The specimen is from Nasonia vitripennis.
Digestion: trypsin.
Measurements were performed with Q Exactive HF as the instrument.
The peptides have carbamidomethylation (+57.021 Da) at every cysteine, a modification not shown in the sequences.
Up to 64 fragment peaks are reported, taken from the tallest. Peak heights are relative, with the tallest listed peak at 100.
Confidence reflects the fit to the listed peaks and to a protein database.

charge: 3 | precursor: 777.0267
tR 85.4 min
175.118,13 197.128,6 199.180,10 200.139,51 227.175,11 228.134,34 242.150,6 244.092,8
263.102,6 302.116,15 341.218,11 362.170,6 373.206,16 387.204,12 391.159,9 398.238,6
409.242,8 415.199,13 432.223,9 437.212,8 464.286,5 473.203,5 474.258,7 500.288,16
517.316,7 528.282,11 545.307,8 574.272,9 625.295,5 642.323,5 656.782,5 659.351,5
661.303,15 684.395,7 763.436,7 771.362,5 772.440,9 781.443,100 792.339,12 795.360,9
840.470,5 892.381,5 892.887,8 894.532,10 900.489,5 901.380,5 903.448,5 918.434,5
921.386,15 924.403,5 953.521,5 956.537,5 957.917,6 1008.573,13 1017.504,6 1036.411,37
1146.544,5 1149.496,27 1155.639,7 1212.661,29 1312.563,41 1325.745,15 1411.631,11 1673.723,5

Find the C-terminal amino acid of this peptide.
Arginine, symbol R.

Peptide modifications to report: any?
Yes. What should be reported: oxidation on M3.

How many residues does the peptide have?
The peptide is 19 residues long.

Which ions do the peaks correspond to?
  175.118 y1 +R
  437.212 y3 +FD
  574.272 y4 +H
  661.303 y5 +S
  792.339 y6 +M
  921.386 y7 +E
  1036.411 y8 +D
  1149.496 y9 +L
  1312.563 y10 +Y
  656.782 y10^2
  1411.631 y11 +V
  1673.723 y13 +DF
  302.116 b3 +GPM[+15.9949]
  415.199 b4 +L
  528.282 b5 +L
  771.362 b7 +QD
  918.434 b8 +F
  1017.504 b9 +V
  892.381 y14-H2O^2
  892.887 y14-NH3^2
  464.286 b5-CH4SO
  387.204 a4
  500.288 a5
  362.170 int(DFV)
  391.159 int(QDF)

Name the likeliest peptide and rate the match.
GPM[+15.9949]LLQDFVYLDEMSHFDR, 99%
Probable co-eluting peptide: NILGFNIPPLTPEK (2+), giving b2 228.134, b3 341.218, y3 373.206, b4 398.238, y4 474.258, b5 545.307, b6 659.351, y6 684.395, y7 781.443, y8 894.532, y9 1008.573, y10 1155.639, y11 1212.661, y12 1325.745